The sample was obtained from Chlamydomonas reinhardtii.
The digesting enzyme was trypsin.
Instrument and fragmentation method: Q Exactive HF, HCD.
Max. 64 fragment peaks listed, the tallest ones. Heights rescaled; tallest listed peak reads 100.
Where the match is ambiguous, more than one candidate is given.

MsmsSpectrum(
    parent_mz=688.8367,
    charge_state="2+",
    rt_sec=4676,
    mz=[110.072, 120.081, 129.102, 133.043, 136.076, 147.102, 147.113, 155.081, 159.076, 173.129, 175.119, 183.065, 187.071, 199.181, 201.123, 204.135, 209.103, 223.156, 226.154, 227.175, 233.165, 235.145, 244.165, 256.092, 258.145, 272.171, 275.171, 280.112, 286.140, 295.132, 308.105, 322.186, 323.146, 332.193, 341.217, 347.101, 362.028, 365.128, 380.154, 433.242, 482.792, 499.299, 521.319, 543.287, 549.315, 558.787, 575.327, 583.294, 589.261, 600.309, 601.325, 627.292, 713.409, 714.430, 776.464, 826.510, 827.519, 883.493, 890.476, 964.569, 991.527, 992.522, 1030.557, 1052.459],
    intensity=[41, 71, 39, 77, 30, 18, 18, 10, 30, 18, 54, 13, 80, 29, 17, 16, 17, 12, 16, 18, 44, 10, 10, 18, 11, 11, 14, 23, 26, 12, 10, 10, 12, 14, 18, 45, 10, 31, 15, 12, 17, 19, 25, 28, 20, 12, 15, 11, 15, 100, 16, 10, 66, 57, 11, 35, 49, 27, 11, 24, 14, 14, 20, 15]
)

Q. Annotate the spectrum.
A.
imm F 120.081
y1-H2O 129.102
imm C(cam) 133.043
y1 147.113
a2 159.076
b2 187.071
y2 204.135
y3-NH3 258.145
y3 275.171
y4 332.193
b3 347.101
internal C[Carbamidomethyl]FG 365.128
y6 543.287
y7 600.309
y10 883.493
y11 1030.557

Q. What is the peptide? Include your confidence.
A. GEC[Carbamidomethyl]FGLLGPNGAGK, 99%
Another precursor seems to contribute: ILNAHIITPGAVR, charge 2, m/z 687.92; its peaks: y1 175.119, b2 227.175, b3 341.217, y5 499.299, b5 549.315, y8 826.510